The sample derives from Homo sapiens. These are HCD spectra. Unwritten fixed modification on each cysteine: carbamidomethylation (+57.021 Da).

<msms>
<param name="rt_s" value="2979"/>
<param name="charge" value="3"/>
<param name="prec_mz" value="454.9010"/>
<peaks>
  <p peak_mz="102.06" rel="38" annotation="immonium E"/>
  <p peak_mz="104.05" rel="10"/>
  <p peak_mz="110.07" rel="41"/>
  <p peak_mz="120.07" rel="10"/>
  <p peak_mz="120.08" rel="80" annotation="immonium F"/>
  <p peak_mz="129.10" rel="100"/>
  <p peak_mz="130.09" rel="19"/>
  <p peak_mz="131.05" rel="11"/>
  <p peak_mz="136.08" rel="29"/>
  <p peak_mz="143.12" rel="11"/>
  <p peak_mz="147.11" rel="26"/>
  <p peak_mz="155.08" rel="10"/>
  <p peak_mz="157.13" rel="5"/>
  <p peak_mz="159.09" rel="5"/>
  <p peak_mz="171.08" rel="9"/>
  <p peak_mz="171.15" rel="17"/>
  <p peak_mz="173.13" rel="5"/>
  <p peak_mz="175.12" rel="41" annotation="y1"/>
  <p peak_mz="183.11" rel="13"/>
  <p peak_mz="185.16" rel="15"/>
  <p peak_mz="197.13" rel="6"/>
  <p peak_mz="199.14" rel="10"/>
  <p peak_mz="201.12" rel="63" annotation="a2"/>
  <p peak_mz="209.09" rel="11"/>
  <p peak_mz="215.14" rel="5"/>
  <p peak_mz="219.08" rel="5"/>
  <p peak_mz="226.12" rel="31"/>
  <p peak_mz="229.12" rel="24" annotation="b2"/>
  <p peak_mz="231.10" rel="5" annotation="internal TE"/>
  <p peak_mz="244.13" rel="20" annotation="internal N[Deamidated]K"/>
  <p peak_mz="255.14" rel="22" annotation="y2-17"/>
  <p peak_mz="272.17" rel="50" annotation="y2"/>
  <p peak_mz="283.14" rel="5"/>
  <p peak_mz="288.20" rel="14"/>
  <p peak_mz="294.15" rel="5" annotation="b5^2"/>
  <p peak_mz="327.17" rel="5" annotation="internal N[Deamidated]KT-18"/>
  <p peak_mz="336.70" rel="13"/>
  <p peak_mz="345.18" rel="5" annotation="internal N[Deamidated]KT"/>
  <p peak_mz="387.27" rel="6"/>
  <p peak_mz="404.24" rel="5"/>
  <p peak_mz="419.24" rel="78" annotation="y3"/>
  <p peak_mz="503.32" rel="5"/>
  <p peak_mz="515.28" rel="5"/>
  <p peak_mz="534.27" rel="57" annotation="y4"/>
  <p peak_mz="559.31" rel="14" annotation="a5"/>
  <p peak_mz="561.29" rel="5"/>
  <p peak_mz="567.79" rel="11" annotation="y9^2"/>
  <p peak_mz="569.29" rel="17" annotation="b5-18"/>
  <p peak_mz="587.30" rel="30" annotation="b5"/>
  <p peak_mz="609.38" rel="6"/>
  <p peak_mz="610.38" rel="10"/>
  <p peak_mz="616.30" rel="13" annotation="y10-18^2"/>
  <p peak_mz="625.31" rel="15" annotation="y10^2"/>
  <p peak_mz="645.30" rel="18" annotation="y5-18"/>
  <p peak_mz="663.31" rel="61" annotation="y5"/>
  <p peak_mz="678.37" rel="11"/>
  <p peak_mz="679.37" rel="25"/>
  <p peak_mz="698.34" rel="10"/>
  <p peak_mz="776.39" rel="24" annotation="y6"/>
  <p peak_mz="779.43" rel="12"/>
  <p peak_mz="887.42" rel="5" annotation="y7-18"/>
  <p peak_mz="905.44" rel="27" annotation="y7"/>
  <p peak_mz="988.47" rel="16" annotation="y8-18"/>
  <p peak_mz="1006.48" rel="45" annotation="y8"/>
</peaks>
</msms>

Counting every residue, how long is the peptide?
The peptide has 11 residues.

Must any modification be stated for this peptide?
Yes. Modification entry: deamidation on N2.

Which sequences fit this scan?
IN[Deamidated]KTEIEDFPR
Match probability: 0.99